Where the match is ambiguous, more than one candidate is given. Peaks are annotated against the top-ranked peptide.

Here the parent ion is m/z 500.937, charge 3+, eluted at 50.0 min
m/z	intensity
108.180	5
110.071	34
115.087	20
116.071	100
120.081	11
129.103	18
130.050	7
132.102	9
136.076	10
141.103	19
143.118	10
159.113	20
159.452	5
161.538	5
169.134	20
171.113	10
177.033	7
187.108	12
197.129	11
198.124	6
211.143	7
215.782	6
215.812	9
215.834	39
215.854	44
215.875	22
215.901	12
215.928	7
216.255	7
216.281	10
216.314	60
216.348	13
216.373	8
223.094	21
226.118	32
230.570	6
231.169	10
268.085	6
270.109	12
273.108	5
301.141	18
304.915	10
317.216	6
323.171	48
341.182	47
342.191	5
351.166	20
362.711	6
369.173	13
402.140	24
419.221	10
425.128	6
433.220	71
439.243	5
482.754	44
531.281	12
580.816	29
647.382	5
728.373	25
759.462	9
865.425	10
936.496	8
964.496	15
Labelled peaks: 116.071 y1, 341.182 y3, 728.373 b6, 865.425 b7, 433.220 b7++, 964.496 b8, 482.754 b8++, 531.281 b9++, 580.816 b10++, 226.118 y2-H2O, 323.171 y3-H2O, 110.071 imm(H), 136.076 imm(Y)
First choice: DRPYPVHVPVPQP, probability 0.99
Backbone bonds with an ion: 6 of 12; Source protein: Uncharacterized protein (HERILL_LOCUS8358, A0A7R8URQ8); Organism: Hermetia illucens; Order taken from the database: D1-V6, P11-Q12

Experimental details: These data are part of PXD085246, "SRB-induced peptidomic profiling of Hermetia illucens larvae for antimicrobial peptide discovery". Origin (species): Hermetia illucens. Conditions of this sample: material: whole larvae; time: fifth-instar larvae, 24 h after challenge; treatment: untreated control; extract: 8 M urea lysate, ultrafiltration filtrate (peptides). Digestion protocol: none (no protease). Mass spectrometer Q Exactive HF-X, fragmentation HCD.